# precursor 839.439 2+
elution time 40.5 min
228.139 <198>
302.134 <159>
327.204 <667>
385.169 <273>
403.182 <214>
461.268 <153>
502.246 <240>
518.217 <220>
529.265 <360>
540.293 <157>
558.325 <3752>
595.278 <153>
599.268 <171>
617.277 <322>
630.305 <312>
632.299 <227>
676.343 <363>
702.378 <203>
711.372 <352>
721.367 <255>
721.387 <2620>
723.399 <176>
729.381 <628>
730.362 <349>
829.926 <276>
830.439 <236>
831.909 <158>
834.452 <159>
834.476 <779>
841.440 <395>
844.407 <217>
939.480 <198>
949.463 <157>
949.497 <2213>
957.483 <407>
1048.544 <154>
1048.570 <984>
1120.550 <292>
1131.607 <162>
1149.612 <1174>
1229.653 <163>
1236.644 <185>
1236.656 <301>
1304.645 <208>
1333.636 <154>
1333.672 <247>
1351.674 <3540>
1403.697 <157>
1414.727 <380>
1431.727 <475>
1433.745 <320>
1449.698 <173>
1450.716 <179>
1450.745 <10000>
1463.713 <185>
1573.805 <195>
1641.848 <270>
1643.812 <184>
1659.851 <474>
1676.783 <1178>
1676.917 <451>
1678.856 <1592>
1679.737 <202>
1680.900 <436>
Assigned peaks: 461.268 [y4], 558.325 [y5], 721.387 [y6], 834.476 [y7], 949.497 [y8], 1048.570 [y9], 1149.612 [y10], 1236.644 [y11], 1351.674 [y12], 676.343 [y12++], 1450.745 [y13], 327.204 [b3], 529.265 [b5], 630.305 [b6], 729.381 [b7], 844.407 [b8], 957.483 [b9], 1120.550 [b10], 1304.645 [b12], 1131.607 [y10-H2O], 1333.672 [y12-H2O], 711.372 [b7-H2O], 939.480 [b9-H2O], 830.439 [precursor-H2O++], 302.134 [int(VN[Deamidated]S)], 403.182 [int(VN[Deamidated]ST)]
Sequence: NIVN[Deamidated]STVDIYPSQVK
P(correct): 0.99
Could also be: none
PTMs: deamidation on N4
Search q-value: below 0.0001
Protein's organism: Chryseobacterium nematophagum

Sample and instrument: The sample under study is from Chryseobacterium nematophagum. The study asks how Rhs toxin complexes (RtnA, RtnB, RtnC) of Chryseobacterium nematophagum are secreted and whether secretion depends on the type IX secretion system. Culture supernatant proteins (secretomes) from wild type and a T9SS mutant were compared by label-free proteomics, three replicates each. Experimental condition: material: culture supernatant (secreted proteins); genotype: wild type; time: overnight culture; extract: TCA precipitation. Digestion was done with trypsin. Acquisition was done on timsTOF HT.